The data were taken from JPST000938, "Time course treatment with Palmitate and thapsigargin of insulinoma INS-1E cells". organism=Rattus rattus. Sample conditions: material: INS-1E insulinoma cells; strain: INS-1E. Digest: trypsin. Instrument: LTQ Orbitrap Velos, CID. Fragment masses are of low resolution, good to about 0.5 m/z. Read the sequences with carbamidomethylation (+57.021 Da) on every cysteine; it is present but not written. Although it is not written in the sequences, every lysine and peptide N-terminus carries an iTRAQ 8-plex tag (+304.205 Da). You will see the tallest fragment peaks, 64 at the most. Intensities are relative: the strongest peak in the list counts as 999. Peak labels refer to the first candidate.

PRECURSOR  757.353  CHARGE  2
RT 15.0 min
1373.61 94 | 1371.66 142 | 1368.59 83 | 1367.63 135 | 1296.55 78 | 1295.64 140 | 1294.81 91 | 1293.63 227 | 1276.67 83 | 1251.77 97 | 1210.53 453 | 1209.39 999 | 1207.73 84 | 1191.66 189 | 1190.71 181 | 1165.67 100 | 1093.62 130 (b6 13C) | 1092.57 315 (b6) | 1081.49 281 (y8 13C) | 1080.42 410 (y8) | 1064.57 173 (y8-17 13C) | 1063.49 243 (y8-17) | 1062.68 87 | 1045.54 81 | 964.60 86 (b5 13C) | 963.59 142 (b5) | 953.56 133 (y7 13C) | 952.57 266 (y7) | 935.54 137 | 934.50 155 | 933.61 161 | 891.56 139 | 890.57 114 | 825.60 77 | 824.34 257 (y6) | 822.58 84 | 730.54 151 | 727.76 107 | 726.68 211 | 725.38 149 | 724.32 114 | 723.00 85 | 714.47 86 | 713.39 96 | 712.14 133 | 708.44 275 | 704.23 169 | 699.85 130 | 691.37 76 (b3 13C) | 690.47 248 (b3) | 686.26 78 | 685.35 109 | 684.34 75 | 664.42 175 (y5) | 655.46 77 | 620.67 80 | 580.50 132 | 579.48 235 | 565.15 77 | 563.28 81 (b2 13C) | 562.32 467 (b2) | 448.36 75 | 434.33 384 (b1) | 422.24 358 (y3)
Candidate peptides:
#1 EQQCLESCR (99%)
Chemical formula: C52[13C]7H100N19[15N]O22S2
Intensity explained: 38%
Cleavages seen: 6 of 8
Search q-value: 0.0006
Precursor neutral mass: 1512.691 Da
Residues the ladder does not order: S7-R9